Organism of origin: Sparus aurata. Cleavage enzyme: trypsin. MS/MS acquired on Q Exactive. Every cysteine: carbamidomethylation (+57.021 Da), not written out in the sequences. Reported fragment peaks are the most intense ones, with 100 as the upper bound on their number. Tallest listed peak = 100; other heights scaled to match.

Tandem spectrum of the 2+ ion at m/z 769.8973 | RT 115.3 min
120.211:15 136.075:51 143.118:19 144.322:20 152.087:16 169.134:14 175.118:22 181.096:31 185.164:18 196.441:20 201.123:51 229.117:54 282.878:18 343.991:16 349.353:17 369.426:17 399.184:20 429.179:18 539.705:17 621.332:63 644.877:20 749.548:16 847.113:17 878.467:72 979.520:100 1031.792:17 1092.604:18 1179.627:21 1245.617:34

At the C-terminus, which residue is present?
That is arginine (R).

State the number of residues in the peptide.
14 residues long.

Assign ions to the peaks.
175.118 = y1 +R, 621.332 = y5, 878.467 = y8 +GTV, 979.520 = y9 +T, 1092.604 = y10 +L, 1179.627 = y11 +S, 229.117 = b2 +DL, 429.179 = b4-H2O, 201.123 = a2, 136.075 = immonium Y

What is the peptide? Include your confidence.
1) DLMSLTGTVPVSYR [secure, 99%]

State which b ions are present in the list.
b2.

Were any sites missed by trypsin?
Count: 0.